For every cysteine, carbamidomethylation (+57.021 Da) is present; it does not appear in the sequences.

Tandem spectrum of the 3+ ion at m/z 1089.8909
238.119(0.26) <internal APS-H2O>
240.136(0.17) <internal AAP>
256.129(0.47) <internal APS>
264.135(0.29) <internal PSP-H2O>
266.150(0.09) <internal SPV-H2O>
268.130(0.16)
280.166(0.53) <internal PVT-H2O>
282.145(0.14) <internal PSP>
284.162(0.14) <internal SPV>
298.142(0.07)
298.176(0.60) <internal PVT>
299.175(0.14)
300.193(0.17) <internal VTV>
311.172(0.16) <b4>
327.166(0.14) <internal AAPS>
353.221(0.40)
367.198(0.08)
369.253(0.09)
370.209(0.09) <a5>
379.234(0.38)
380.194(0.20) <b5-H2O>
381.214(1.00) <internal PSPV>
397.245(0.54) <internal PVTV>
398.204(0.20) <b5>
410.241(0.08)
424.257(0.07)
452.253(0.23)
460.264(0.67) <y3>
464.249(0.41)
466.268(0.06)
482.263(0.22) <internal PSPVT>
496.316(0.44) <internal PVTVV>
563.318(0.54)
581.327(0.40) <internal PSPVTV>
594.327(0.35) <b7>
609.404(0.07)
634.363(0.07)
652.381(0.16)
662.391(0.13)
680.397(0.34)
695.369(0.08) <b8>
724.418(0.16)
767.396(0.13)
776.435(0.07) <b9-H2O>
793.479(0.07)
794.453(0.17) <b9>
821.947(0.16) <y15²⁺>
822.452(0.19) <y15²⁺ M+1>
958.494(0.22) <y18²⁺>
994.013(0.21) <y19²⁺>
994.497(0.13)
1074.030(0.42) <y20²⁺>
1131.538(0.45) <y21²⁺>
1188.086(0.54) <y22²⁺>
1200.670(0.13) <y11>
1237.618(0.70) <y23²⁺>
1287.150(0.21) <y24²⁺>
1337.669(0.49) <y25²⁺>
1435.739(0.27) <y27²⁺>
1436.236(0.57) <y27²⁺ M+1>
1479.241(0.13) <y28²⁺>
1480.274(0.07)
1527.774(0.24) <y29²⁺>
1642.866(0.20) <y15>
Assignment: AAAPSPVTVVLDCAGTDEAIEASLALVADRER
Estimated probability: 90%
Alternatives: none
Modified residues: only the fixed ones | Elemental formula: C138H231N39O50S | Precursor mass error: +1.7 ppm | Explained intensity: 76% | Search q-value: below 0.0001 | Measured neutral mass: 3266.651 Da

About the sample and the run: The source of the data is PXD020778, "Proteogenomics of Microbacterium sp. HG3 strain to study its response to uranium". The sample was prepared from Microbacterium sp. Conditions of this sample: strain: HG3. The proteins underwent trypsin digestion. The data come from Q Exactive HF.